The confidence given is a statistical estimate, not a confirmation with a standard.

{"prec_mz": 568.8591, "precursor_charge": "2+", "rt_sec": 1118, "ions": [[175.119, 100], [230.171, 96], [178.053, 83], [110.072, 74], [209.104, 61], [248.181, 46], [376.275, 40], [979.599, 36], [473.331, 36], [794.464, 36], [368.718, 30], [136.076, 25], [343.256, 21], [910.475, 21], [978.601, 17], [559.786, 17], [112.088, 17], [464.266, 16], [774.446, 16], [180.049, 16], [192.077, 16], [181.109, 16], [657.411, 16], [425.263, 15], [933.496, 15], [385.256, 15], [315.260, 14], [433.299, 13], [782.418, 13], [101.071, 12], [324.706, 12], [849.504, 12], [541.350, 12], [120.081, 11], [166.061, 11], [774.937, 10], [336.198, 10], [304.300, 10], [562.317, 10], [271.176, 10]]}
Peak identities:
175.119 y1 +R
657.411 y5
794.464 y6 +H
343.256 b1 +(+229.16)-I
368.718 b4 2+ +HQQ
849.504 b5 +I
425.263 b5 2+
271.176 y2-NH3
315.260 a1
101.071 immonium Q
110.072 immonium H
112.088 immonium R-NH3
230.171 whole tag
Assignment: (+229.16)-IHQQIIR (near certain)
Mods: a TMT 6/10/11-plex tag on the N-terminus
Elemental formula: C48[13C]4H90N15[15N]O12
Precursor mass error: +0.7 ppm
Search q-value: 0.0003
Organism: Rattus norvegicus
Neutral mass: 1135.704 Da
Order not fixed by the main ion series: none

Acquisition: Organism: Rattus norvegicus. Experimental condition: material: adenohypophysis; multiplexed conditions: negative control and GnRH (gonadorelin) treated. The digest was prepared with trypsin. Fragmentation: HCD; instrument: Q Exactive HF.